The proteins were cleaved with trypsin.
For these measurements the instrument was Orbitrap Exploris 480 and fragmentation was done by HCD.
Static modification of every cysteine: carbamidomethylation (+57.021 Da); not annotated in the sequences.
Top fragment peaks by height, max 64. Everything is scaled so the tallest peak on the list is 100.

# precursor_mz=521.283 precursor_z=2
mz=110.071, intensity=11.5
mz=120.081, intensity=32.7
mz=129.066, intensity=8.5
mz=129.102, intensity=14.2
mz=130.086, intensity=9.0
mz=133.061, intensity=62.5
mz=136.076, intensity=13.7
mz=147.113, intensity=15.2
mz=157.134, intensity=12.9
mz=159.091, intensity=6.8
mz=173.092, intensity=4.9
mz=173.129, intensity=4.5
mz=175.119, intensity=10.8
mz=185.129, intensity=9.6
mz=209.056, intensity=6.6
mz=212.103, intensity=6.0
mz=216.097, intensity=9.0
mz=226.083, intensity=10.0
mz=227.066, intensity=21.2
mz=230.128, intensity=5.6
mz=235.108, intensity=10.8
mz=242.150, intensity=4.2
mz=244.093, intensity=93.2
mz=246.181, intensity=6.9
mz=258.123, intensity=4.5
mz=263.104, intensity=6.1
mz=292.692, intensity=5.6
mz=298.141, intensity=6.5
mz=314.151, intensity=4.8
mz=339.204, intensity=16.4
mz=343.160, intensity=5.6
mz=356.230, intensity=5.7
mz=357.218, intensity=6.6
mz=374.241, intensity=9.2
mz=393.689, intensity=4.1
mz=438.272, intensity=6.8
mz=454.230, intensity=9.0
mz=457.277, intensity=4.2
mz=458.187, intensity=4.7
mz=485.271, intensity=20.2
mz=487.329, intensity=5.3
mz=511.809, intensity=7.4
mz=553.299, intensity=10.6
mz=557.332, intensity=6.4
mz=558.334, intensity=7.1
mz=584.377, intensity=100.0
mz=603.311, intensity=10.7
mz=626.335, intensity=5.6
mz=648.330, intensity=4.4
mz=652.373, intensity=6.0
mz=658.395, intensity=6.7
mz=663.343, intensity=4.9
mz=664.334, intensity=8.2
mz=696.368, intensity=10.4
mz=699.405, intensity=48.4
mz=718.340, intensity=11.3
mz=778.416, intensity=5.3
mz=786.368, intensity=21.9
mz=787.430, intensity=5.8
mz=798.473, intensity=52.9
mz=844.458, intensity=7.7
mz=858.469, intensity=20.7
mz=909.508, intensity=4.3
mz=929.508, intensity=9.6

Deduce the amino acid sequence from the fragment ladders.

Since the precursor at m/z 521.283 has charge 2+, its neutral mass is 1040.551 Da.

From the C-terminus, the y series, with water plus one proton (19.018) as its origin:
y1 147.113: +128.095 = K
y2 246.181: +99.068 = V
y3 374.241: +128.060 = Q
y4 487.329: +113.088 = L/I
y5 584.377: +97.048 = P
y6 699.405: +115.028 = D
y7 798.473: +99.068 = V
Going from the last y ion to the whole peptide (MH+): 243.09 = a gap (could be D + Q, or E + N, or G + W, in either order)

The b ladder begins at 1.007 (a proton) and is read from the N-terminus:
b2 244.093: +243.086 = a gap (could be D + Q, or E + N, or G + W, in either order)
b3 343.160: +99.067 = V
b4 458.187: +115.027 = D

Reading, N- to C-terminus: (243.086 Da)VDPLQVK (unresolved stretches are given as masses). Each L may be isoleucine.

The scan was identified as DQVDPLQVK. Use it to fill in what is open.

243.086 Da is DQ, whose residues add up to 243.086.
The peptide's calculated mass is 1040.550 Da.

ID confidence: confident
Fragment assignments: 129.102 (y1-18), 130.086 (y1-17), 147.113 (y1), 216.097 (a2), 226.083 (b2-18), 227.066 (b2-17), 242.150 (int(LQ)), 244.093 (b2), 246.181 (y2), 292.692 (y5^2), 339.204 (int(PLQ)), 343.160 (b3), 356.230 (y3-18), 374.241 (y3), 438.272 (int(PLQV)), 454.230 (int(DPLQ)), 458.187 (b4), 487.329 (y4), 584.377 (y5), 699.405 (y6), 798.473 (y7), 909.508 (y8-17)